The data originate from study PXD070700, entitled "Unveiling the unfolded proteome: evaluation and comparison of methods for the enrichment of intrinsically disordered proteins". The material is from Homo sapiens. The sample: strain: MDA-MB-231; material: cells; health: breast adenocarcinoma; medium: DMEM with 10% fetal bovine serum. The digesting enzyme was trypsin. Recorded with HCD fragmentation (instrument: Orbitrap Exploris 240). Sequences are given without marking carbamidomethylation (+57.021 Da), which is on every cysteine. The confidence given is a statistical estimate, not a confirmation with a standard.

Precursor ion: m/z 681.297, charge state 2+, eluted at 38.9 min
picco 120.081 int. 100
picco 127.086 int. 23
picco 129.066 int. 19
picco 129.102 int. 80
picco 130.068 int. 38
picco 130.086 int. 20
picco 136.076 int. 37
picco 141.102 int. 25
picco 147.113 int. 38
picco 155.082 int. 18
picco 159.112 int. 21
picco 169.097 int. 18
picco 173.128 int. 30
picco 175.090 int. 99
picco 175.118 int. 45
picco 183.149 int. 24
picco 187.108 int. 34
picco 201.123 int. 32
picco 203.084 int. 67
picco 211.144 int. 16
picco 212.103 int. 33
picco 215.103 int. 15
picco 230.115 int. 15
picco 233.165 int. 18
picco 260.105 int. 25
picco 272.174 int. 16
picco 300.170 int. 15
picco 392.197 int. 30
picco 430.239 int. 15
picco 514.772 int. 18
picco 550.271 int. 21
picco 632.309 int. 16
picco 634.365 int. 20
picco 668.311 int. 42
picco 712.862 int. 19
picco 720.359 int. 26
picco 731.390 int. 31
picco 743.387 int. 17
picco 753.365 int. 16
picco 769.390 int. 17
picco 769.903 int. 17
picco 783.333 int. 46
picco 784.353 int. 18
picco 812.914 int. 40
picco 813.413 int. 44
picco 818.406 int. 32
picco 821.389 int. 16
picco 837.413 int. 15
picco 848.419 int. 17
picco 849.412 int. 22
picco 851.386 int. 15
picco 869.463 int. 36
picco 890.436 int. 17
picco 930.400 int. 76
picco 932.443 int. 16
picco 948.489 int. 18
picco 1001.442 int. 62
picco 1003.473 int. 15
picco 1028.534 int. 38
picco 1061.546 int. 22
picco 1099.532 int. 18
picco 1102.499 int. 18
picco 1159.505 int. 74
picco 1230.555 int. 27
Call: MAGTAFDFENMK (99%)
Elemental formula: C59H88N14O19S2
Monoisotopic mass: 1360.5792 Da
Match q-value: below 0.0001
Protein: Rab GDP dissociation inhibitor alpha (GDI1, P31150)
Protein positions: 424-435
Taxon: Homo sapiens
Precursor neutral mass: 1360.579 Da
Order taken from the database: F8-E9, N10-M11
Labelled peaks: {"imm. F": 120.08, "y1-18": 129.10, "y1-17": 130.09, "y1": 147.11, "a2": 175.09, "b2": 203.08, "int. AGT-18": 212.10, "int. AGT": 230.12, "b3": 260.11, "y3": 392.20, "y5": 668.31, "y6": 783.33, "y7": 930.40, "y8": 1001.44, "y9": 1102.50, "y10": 1159.51, "y11": 1230.56}